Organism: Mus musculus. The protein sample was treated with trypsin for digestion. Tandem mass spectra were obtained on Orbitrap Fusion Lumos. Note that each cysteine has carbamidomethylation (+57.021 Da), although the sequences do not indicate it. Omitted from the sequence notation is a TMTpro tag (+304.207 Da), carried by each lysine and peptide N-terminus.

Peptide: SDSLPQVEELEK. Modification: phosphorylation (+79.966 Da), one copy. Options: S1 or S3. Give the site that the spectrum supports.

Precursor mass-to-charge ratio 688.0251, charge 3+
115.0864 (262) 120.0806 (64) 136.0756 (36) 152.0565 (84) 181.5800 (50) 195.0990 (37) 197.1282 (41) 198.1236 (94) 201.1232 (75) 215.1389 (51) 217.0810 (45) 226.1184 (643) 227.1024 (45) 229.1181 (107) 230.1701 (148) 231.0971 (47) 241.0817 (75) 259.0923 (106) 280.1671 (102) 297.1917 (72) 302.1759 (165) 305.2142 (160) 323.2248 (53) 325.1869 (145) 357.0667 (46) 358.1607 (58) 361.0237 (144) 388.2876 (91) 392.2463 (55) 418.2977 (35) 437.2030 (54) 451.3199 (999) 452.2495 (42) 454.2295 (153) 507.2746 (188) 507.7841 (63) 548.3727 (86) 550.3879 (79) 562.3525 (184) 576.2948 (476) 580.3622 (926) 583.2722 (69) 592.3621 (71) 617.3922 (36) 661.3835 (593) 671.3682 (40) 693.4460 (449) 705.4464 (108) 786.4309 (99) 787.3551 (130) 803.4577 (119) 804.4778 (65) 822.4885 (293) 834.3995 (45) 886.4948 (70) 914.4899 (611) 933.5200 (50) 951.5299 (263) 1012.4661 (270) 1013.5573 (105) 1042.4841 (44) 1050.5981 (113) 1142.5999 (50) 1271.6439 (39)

A modification at S3 accounts for b_1 at 392.2463 and b_2 at 507.2746, whereas one at S1 does not. The modification is assigned to S3: SDS[Phospho]LPQVEELEK.

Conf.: secure, 99%
What each peak is:
mz,ion
198.1236,PQ-CO internal
201.1232,VE-CO internal
226.1184,PQ internal
229.1181,VE internal
231.0971,EE-CO internal
241.0817,EE-H2O internal
259.0923,EE internal
305.2142,cleaved tag
325.1869,PQV internal
358.1607,VEE internal
392.2463,b_1
451.3199,y_1
454.2295,PQVE internal
507.2746,b_2
562.3525,y_2-H2O
576.2948,b_3-H3PO4
580.3622,y_2
583.2722,PQVEE internal
693.4460,y_3
786.4309,b_5-H3PO4
787.3551,b_4
804.4778,y_4-H2O
822.4885,y_4
914.4899,b_6-H3PO4
933.5200,y_5-H2O
951.5299,y_5
1012.4661,b_6
1013.5573,b_7-H3PO4
1050.5981,y_6
1142.5999,b_8-H3PO4
1271.6439,b_9-H3PO4